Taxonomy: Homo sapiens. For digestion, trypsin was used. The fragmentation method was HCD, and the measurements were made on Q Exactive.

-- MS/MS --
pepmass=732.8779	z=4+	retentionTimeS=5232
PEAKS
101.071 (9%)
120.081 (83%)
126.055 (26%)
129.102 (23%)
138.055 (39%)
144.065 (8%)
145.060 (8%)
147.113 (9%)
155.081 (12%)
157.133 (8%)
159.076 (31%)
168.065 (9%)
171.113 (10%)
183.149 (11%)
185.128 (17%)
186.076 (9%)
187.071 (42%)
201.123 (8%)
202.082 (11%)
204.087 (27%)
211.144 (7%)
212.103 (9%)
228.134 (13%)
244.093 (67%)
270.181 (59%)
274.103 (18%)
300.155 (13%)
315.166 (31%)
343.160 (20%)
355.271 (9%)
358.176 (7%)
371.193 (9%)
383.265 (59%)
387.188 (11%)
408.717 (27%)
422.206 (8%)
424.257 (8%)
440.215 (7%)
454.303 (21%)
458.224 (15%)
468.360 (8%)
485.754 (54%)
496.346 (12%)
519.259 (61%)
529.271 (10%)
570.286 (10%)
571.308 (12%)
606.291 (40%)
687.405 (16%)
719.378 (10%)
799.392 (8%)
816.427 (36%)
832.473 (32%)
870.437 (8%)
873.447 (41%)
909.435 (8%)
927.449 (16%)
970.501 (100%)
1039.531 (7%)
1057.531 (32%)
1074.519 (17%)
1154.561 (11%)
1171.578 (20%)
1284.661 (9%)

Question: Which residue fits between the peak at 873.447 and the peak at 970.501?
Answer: The gap equals 97.054 and corresponds to proline (P), which has a residue mass of 97.053.

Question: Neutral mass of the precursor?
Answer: Take the m/z, subtract 1.00728, multiply what remains by 4, and you get 2927.482 Da.

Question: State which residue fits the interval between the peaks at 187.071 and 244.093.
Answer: Gap: 57.022 | Match: glycine (G) | Residue mass: 57.021

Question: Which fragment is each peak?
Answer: 147.11 y_1 +K; 422.21 y_4 +SGM; 519.26 y_5 +P; 606.29 y_6 +S; 719.38 y_7 +L; 816.43 y_8 +P; 408.72 y_8^2; 873.45 y_9 +G; 970.50 y_10 +P; 485.75 y_10^2; 1057.53 y_11 +S; 529.27 y_11^2; 1171.58 y_12 +N; 1284.66 y_13 +L; 187.07 b_2 +DA; 244.09 b_3 +G; 343.16 b_4 +V; 570.29 b_7 +GGL; 799.39 b_9 +TQ; 870.44 b_10 +A; 927.45 b_11 +G; 1074.52 b_12 +F; 129.10 y_1-18; 1039.53 y_11-18; 909.44 b_11-18; 159.08 a_2; 315.17 a_4; 145.06 internal SG; 155.08 internal PG; 157.13 internal LA-28; 171.11 internal GL; 183.15 internal PL-28; 185.13 internal LA; 201.12 internal LS; 202.08 internal NS; 211.14 internal PL; 228.13 internal LN; 274.10 internal SGE; 300.16 internal GEL; 371.19 internal GELA; 387.19 internal LSGE; 101.07 Imm-Q; 120.08 Imm-F

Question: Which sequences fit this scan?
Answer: DAGVGGLTQAGFLSGELALNSPGPLSPSGMK
Reliability: confident

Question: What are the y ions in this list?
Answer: y1, y4, y5, y6, y7, y8, y9, y10, y11, y12 and y13.

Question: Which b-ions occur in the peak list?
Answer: b2, b3, b4, b7, b9, b10, b11 and b12.

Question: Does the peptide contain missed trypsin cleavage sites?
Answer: No site was missed.